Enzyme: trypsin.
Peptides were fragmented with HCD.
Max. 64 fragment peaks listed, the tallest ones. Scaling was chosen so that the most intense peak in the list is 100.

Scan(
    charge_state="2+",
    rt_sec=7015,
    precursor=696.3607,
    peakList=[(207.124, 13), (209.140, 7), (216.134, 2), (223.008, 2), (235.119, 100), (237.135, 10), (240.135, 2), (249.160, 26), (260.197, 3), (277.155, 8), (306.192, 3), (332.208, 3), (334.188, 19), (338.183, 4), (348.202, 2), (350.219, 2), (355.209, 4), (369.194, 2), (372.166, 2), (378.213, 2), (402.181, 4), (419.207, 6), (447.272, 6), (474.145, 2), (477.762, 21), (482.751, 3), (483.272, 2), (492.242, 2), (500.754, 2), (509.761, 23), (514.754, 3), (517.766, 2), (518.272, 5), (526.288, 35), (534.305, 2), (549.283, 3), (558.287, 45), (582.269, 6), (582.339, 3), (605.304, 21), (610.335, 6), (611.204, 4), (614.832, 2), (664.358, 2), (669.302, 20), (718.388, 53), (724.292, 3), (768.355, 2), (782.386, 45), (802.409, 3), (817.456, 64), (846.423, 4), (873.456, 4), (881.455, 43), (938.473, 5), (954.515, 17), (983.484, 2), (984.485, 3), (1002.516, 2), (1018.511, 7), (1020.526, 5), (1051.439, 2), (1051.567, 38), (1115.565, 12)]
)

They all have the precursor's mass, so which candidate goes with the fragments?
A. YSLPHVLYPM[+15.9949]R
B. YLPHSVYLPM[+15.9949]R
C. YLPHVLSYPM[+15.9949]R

C; YLPHVLSYPM[+15.9949]R. b and y ions matched in the spectrum: 3 for A, 8 for B and 12 for C.

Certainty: 98%
Assignments: 249.160 = a2; 277.155 = b2; 334.188 = internal PHV; 348.202 = internal LPH; 350.219 = internal HVL; 355.209 = y3-64; 402.181 = y3-17; 419.207 = y3; 447.272 = internal LPHV; 477.762 = y8-64^2; 500.754 = y8-18^2; 509.761 = y8^2; 518.272 = y4-64; 526.288 = y9-64^2; 534.305 = internal PHVLS; 549.283 = y9-18^2; 558.287 = y9^2; 582.269 = y4; 582.339 = a5; 605.304 = y5-64; 610.335 = b5; 614.832 = y10^2; 664.358 = precursor-64^2; 669.302 = y5; 718.388 = y6-64; 782.386 = y6; 817.456 = y7-64; 881.455 = y7; 954.515 = y8-64; 1018.511 = y8; 1051.567 = y9-64; 1115.565 = y9